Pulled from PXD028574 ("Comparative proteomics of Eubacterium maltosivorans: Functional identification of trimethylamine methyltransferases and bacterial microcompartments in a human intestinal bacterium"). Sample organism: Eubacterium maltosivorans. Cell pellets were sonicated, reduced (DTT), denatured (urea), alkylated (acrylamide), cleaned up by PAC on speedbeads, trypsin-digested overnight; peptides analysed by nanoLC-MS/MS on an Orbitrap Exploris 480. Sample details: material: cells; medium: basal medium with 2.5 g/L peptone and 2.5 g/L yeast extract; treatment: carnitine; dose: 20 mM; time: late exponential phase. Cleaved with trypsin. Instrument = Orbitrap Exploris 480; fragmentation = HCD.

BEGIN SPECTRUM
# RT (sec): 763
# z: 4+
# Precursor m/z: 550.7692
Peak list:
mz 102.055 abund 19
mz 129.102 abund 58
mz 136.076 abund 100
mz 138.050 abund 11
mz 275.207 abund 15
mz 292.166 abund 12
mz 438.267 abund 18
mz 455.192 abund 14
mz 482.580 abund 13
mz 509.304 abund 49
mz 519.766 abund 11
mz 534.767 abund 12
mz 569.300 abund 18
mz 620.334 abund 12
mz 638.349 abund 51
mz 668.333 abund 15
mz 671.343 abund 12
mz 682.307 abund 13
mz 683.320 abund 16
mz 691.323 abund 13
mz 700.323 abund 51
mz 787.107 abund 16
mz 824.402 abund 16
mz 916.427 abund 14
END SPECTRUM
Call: TSHEVQKVEVM(+15.99)DYEAYKK
Confidence in the match: 0.99
Also possible: n/a
Modified residues: oxidation on M11 | Chemical formula: C96H150N24O33S | Error: -1.9 ppm | Intensity explained: 85% | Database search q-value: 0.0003 | Protein match: Pyruvate:ferredoxin oxidoreductase (nifJ, A0A4P9C5U9) | Protein's organism: Eubacterium maltosivorans | Precursor neutral mass: 2199.048 Da
What each peak is:
- 136.076: imm. Y
- 129.102: y1-18
- 638.349: y5
- 700.323: b12^2+
- 509.304: y4
- 102.055: imm. E
- 569.300: b10^2+
- 438.267: y3
- 275.207: y2
- 455.192: b4
- 916.427: y7
- 682.307: b6
- 691.323: b12-18^2+
- 671.343: y16^3+
- 620.334: y5-18
- 292.166: int. YK
- 534.767: parent-64^4+
- 519.766: b9^2+